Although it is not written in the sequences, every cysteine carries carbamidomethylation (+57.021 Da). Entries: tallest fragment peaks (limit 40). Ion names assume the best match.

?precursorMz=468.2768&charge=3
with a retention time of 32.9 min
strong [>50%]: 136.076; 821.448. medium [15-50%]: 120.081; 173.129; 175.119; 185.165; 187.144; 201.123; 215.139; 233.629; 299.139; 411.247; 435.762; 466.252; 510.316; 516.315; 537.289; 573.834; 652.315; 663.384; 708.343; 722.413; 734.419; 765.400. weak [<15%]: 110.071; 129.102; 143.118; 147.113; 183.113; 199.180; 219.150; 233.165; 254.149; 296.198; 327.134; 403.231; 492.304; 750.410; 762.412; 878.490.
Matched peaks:
175.119 → y1 +R
411.247 → y3 +VH
510.316 → y4 +V
492.304 → y4-H2O
821.448 → y7-H2O
762.412 → b7-H2O
110.071 → H immonium
Proposed sequence: LHTLVESLVVHR
Conf.: 0.90
Not ruled out: none in contention
PTMs: none
Elemental formula: C63H107N19O17
Theoretical neutral mass: 1401.8092 Da
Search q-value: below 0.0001
Neutral mass: 1401.809 Da
Residues whose order the peaks leave open: L1-L8, V10-H11
Likely interfering peptide: YYVTIIDAPGHR (3+), giving b2 327.134, y4 466.252, y5 537.289, y6 652.315, y7 765.400, y8 878.490

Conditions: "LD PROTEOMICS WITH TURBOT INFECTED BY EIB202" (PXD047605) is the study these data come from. The sample under study is from Scophthalmus maximus. Sample details: material: liver lipid droplets; time: 48 hours post-injection; treatment: PBS injection (control). Digestion: trypsin. Data were collected with HCD fragmentation on Q Exactive HF.